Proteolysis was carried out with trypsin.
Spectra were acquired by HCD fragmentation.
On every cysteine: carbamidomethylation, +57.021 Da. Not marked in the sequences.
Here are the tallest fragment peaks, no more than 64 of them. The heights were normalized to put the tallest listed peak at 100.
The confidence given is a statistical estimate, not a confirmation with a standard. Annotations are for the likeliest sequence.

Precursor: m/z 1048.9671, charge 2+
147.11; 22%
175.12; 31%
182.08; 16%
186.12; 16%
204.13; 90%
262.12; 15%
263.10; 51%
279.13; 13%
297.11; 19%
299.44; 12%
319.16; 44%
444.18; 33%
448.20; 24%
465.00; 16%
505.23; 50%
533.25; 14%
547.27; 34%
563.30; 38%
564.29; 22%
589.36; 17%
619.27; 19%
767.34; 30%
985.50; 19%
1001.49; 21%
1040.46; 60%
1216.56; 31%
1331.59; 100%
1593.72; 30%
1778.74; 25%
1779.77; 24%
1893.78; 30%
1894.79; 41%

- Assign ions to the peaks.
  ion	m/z
y1+	147.11
y2-H2O+	186.12
y2+	204.13
a3+	262.12
internal DF	263.10
y3+	319.16
y4+	448.20
y5+	505.23
b5+	547.27
y6+	619.27
prec-NH3++	1040.46
b11+	1216.56
b12+	1331.59
b16+	1778.74
b17+	1893.78
b17+ isotope	1894.79

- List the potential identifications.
  ASMTRPENLSEDFNGEDGK - 99%